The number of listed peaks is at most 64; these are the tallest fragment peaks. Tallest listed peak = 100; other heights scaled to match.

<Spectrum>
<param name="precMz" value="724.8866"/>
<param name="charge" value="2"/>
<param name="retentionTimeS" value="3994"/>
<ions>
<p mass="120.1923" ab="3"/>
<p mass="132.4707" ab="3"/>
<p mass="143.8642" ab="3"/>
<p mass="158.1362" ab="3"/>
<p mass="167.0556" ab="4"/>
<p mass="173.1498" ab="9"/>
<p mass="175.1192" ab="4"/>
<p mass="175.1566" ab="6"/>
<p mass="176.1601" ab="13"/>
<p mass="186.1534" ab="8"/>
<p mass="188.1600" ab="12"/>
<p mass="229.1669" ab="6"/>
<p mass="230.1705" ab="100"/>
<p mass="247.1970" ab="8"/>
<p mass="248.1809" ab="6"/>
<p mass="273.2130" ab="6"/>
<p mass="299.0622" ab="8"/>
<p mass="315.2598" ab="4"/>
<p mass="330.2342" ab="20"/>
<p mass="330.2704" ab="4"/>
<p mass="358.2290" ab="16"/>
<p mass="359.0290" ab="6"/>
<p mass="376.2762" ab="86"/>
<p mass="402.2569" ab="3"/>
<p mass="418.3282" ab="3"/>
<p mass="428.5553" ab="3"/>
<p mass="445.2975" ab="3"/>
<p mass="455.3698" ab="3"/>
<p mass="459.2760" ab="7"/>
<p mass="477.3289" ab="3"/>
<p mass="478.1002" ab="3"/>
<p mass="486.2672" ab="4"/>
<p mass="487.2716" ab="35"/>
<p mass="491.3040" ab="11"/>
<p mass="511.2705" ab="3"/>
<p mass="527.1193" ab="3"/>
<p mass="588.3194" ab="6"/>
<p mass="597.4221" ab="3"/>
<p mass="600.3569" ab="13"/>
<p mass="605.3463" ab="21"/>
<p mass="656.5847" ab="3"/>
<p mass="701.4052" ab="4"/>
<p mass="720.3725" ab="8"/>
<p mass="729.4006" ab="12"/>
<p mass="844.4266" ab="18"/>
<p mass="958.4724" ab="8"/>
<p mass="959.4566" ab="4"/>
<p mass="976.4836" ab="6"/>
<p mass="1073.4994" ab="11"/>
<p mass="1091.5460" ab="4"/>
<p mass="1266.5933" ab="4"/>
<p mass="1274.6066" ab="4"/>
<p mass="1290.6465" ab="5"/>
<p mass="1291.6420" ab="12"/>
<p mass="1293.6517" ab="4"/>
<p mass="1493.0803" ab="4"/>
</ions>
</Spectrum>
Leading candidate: (tmt)-QELEDNDK(tmt) (0.99)
Mods: a TMT 6/10/11-plex tag on the N-terminus and a TMT 6/10/11-plex tag on K8; Elemental formula: C55[13C]8H103N13[15N]2O23; Calculated monoisotopic mass: 1447.7560 Da; Intensity explained: 66%; Backbone bonds with an ion: 7 of 7; Precursor neutral mass: 1447.759 Da
Peak annotations: 376.2762 (y1), 491.3040 (y2), 605.3463 (y3), 720.3725 (y4), 1091.5460 (y7), 358.2290 (b1), 487.2716 (b2), 600.3569 (b3), 729.4006 (b4), 844.4266 (b5), 958.4724 (b6), 1073.4994 (b7), 588.3194 (y3-NH3), 330.2342 (a1), 459.2760 (a2), 701.4052 (a4), 230.1705 (tag ion)

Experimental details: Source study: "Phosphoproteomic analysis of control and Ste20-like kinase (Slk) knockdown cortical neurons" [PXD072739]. The material is from Mus musculus. Sample conditions: material: cultured cortical neurons; time: 14-15 days in vitro; medium: Basal Medium Eagle with B-27, FBS, glucose, L-glutamine; extract: phosphopeptide enrichment; mixed conditions: control vector (channels 126-128C) and Slk knockdown shRNA (channels 129N-131). The protease here was trypsin. Fragment spectra were generated by HCD and measured on Q Exactive.